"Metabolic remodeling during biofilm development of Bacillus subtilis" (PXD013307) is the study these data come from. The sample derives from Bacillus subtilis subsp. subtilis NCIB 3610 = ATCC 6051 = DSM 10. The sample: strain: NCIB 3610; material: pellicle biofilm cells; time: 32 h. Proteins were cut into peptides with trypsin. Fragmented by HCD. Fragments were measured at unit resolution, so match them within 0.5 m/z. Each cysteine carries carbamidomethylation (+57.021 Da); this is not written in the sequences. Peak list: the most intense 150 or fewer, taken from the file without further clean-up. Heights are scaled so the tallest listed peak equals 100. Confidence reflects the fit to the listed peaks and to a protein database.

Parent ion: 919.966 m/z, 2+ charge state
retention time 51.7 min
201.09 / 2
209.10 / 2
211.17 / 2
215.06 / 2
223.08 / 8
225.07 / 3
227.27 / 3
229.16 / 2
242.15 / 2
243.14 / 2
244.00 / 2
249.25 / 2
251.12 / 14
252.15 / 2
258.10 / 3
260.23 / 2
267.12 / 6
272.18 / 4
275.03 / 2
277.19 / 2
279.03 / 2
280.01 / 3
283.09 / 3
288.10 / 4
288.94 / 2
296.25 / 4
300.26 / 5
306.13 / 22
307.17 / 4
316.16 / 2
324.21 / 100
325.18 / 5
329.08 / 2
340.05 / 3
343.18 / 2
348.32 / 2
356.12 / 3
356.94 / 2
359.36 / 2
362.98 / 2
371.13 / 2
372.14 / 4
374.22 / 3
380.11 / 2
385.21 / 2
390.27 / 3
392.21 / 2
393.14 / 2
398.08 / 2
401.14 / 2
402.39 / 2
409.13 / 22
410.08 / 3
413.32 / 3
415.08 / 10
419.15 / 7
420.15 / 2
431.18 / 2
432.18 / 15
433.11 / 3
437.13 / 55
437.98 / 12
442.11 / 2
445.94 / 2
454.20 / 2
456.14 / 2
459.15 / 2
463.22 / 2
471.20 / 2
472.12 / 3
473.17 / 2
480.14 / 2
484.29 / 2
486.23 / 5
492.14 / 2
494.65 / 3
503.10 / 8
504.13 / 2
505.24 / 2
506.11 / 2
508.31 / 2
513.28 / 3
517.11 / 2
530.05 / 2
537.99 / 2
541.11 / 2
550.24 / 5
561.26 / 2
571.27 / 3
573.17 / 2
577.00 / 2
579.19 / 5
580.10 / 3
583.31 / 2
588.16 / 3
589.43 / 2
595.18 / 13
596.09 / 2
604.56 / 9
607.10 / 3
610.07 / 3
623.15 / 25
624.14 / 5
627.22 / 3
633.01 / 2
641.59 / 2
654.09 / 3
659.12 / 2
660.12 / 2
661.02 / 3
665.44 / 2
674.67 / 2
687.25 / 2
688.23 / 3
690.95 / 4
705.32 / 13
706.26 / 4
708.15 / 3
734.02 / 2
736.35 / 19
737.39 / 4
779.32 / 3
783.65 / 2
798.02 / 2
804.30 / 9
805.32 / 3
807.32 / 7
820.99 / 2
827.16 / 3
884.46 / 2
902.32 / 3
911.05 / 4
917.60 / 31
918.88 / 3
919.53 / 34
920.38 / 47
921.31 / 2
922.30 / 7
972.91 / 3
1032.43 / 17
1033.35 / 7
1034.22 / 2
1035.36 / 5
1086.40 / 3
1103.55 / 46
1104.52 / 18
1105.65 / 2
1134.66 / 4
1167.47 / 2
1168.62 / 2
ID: GEHLWIADLVTTAPCR [confident, 99%]
Matched intensity: 55%
Protein match: Uncharacterized N-acetyltransferase YhdJ (yhdJ, O07579)
Position in protein: 71-86
Species: Bacillus subtilis
Observed mass: 1837.917 Da
Residues the ladder does not order: G1-H3, P14-R16
What each peak is: 324.21 b3; 437.13 b4; 1103.55 y10; 917.60 y8; 623.15 b5; 409.13 a4; 306.13 b3-18; 736.35 b6; 1104.52 y10+i; 1032.43 y9; 432.18 y3; 705.32 y6; 595.18 a5; 437.98 b4+i; 415.08 y3-17; 804.30 y7; 503.10 y4; 1033.35 y9+i; 807.32 b7; 922.30 b8; 419.15 b4-18; 624.14 b5+i; 1134.66 b10; 737.39 b6+i; 706.26 y6+i; 433.11 y3+i; 779.32 a7; 805.32 y7+i; 420.15 b4-18+i; 504.13 y4+i